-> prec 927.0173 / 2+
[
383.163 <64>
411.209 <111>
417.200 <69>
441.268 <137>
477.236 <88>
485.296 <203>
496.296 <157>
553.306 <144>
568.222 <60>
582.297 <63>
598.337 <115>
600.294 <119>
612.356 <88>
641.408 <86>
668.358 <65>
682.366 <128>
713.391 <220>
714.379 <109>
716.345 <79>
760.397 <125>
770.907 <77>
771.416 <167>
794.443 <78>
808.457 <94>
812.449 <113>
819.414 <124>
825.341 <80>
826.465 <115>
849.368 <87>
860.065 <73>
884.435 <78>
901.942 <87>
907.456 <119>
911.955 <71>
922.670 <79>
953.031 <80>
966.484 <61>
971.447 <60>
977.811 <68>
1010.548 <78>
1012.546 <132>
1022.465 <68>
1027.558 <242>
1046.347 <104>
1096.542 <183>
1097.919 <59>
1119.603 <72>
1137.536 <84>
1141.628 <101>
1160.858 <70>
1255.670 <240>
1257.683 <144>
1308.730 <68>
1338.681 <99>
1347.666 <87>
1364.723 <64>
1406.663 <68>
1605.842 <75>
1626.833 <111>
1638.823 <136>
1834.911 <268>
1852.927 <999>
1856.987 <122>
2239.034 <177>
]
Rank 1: ILSQGVDLVPASAQLWR
Confidence: 90%
Alternative assignments: -
PTMs: none
Elemental formula: C84H137N23O24
Calculated monoisotopic mass: 1852.0207 Da
Mass error: -0.3 ppm
Share of listed intensity explained: 16%
Bond coverage: 5 of 16
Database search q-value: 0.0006
Neutral mass: 1852.020 Da
Annotated peaks: 760.397 is y6, 1027.558 is y9, 1255.670 is y11, 1626.833 is y15, 713.391 is b7, 826.465 is b8, 1010.548 is y9-NH3, 808.457 is b8-H2O

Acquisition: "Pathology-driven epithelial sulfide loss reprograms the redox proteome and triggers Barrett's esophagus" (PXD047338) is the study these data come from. The sample comes from Homo sapiens. Conditions of this sample: material: esophageal biopsy. The protease used was trypsin. The peptides were measured on timsTOF Pro 2.